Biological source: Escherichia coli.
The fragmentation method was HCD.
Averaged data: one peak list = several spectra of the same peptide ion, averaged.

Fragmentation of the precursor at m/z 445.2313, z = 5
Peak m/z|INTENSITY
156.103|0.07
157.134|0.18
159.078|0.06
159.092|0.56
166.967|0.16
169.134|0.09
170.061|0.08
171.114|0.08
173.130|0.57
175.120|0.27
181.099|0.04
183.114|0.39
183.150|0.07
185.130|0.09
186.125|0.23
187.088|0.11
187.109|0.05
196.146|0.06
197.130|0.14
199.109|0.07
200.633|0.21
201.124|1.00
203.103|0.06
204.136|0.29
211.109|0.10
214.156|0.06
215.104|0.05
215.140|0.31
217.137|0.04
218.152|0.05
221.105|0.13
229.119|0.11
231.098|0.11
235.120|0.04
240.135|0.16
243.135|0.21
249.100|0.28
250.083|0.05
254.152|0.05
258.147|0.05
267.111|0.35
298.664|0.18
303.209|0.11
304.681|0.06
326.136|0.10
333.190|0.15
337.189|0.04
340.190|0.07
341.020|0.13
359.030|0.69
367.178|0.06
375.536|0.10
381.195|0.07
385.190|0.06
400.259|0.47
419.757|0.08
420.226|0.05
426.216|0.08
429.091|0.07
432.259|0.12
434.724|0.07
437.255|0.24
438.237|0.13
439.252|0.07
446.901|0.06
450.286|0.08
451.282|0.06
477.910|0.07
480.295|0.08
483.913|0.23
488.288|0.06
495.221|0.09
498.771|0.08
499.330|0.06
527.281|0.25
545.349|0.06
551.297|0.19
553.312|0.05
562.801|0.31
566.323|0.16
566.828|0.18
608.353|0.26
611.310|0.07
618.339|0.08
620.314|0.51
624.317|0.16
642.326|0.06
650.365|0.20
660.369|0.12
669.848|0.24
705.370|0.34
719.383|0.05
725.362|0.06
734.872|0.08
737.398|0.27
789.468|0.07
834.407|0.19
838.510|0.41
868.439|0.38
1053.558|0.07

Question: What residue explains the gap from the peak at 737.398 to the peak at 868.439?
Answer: The distance between the peaks is 131.041, which fits the residue mass of methionine (M), 131.040.

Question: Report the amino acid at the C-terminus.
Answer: Arginine, symbol R.

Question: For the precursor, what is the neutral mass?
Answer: In daltons, 2221.120, from (m/z − 1.00728) × 5.

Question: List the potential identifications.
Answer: EKPTWLEVDAGKMEGTFKR - almost certain

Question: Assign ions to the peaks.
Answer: 159.092 = imm. W | 175.120 = y(1)+ | 240.135 = b(2)-H2O+ | 258.147 = b(2)+ | 304.681 = y(5)++ | 337.189 = b(3)-H2O+ | 367.178 = internal PTW-H2O | 375.536 = y(10)+++ | 385.190 = internal PTW | 434.724 = y(7)++ | 438.237 = b(4)-H2O+ | 446.901 = y(12)+++ | 450.286 = y(3)+ | 498.771 = y(8)++ | 527.281 = y(9)++ | 562.801 = y(10)++ | 608.353 = y(5)+ | 611.310 = y(11)-H2O++ | 620.314 = y(11)++ | 624.317 = b(5)-H2O+ | 642.326 = b(5)+ | 669.848 = y(12)++ | 719.383 = y(6)-H2O+ | 725.362 = y(13)-H2O++ | 737.398 = y(6)+ | 868.439 = y(7)+ | 1053.558 = y(9)+

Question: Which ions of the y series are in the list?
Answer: y1, y3, y5, y6, y7, y8, y9, y10, y11 and y12.